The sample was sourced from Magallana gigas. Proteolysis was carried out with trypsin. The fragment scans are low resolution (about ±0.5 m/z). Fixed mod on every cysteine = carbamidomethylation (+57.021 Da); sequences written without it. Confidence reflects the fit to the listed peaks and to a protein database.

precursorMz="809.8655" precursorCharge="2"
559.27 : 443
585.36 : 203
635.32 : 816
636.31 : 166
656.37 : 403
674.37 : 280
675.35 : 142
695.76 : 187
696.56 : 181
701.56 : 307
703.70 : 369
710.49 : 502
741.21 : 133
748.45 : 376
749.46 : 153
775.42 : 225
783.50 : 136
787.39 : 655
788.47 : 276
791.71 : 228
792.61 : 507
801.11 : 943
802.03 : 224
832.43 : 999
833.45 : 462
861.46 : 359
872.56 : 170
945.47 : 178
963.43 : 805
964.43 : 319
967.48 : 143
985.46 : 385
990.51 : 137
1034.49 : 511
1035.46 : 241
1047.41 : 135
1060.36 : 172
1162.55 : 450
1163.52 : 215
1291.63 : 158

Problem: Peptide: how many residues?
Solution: Peptide length = 15 residues.

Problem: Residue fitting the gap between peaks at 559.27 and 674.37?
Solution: gap=115.10; residue=aspartate (D); residue mass=115.03

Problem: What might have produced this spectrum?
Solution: VEQDLAMGTDPEGEK
P(correct): 99%

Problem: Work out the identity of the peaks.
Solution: 559.27 is y5; 585.36 is b5; 656.37 is b6; 674.37 is y6; 675.35 is y6 M+1; 695.76 is y13++; 775.42 is y7; 787.39 is b7; 788.47 is b7 M+1; 801.11 is p-H2O++; 832.43 is y8; 833.45 is y8 M+1; 945.47 is b9; 963.43 is y9; 964.43 is y9 M+1; 1034.49 is y10; 1035.46 is y10 M+1; 1060.36 is b10

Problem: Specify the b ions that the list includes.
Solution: b5, b6, b7, b9 and b10.

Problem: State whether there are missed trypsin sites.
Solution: Missed sites: 0.